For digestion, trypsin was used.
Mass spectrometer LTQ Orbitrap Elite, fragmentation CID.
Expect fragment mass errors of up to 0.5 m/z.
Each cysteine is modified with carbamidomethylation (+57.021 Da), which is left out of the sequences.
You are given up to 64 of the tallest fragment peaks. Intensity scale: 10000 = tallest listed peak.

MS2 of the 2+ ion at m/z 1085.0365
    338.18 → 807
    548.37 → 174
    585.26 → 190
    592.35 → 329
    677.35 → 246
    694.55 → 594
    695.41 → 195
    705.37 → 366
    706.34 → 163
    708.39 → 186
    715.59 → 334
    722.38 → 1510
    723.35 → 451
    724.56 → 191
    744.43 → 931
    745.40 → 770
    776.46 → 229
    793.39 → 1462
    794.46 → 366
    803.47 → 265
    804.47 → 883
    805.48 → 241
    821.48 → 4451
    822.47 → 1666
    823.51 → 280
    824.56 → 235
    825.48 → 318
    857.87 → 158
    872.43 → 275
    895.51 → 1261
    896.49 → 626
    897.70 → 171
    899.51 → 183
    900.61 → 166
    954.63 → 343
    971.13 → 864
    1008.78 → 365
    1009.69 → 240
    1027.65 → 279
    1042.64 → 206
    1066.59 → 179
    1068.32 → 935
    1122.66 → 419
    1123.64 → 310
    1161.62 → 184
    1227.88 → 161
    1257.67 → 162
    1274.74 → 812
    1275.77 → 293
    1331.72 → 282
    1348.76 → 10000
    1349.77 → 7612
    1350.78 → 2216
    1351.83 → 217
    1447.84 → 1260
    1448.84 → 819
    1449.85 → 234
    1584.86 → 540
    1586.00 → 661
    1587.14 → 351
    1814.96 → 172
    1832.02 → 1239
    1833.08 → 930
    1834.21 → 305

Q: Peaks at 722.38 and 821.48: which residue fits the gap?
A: Gap: 99.10 | Match: valine (V) | Residue mass: 99.07

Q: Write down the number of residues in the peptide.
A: Number of residues: 18.

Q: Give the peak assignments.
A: y2 (338.18) | y4-H2O (548.37) | a6 (694.55) | b6-NH3 (705.37) | b6-NH3 M+1 (706.34) | y12-H2O^2 (715.59) | b6 (722.38) | b6 M+1 (723.35) | b7-H2O (803.47) | b7-NH3 (804.47) | b7-NH3 M+1 (805.48) | b7 (821.48) | b7 M+1 (822.47) | y7 (895.51) | y7 M+1 (896.49) | y8 (1008.78) | y8 M+1 (1009.69) | y9 (1122.66) | y9 M+1 (1123.64) | b10 (1161.62) | b11-NH3 (1257.67) | b11 (1274.74) | b11 M+1 (1275.77) | y11-NH3 (1331.72) | y11 (1348.76) | y11 M+1 (1349.77) | y12 (1447.84) | y12 M+1 (1448.84) | y13 (1584.86) | b14-H2O (1586.00) | b14-H2O M+1 (1587.14) | b16-NH3 (1814.96) | b16 (1832.02) | b16 M+1 (1833.08)

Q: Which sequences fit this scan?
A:
  NDLLEHVPENLPTMLDYR (secure, 99%)

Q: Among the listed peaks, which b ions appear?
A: b6, b7, b10, b11 and b16.

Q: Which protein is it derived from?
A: Phosphoserine aminotransferase (serC, A0A7V9Z663), residues 209 to 226.

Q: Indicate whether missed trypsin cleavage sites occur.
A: Zero.